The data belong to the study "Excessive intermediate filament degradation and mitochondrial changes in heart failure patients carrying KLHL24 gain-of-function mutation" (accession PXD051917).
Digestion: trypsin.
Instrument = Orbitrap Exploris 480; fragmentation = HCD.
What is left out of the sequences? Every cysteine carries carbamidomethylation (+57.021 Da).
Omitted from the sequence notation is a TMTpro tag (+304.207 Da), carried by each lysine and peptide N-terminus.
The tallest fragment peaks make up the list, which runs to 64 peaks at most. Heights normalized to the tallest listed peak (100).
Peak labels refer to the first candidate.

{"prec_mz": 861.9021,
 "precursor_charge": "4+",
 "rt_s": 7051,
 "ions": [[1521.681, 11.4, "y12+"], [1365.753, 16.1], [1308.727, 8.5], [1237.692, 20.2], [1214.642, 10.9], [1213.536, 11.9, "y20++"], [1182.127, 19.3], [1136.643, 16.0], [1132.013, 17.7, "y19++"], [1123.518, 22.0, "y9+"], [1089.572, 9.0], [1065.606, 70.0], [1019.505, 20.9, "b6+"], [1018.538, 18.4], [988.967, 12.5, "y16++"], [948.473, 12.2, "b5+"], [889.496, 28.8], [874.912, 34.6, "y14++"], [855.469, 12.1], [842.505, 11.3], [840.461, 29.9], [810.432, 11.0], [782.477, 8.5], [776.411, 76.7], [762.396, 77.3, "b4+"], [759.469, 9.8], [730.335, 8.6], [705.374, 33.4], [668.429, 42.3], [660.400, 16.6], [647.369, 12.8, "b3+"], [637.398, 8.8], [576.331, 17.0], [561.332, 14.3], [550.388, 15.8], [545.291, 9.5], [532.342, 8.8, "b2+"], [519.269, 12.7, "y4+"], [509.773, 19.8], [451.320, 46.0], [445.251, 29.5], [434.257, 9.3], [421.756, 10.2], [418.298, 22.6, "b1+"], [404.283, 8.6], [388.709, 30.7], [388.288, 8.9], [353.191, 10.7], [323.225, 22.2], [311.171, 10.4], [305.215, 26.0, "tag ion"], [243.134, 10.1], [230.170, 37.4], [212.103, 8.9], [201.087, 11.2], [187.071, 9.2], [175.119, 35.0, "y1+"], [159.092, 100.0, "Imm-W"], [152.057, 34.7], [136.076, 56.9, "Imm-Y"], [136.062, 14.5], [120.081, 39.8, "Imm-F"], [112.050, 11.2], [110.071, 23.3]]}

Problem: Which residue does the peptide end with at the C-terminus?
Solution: Arginine, symbol R.

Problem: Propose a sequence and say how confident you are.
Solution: LNDDWAYGNDLDARPWDFQAEECALR (confident)
Further peaks fit a co-eluting peptide: EAAEAIEAEGATAPLTELLHSR, 3+, precursor 861.79. Ions: b3+ 576.33, b4+ 705.37, b5+ 776.41, y7+ 855.47, b6+ 889.50, b7+ 1018.54, y9+ 1065.61, b8+ 1089.57, y10+ 1136.64, y11+ 1237.69, y12+ 1308.73, y13+ 1365.75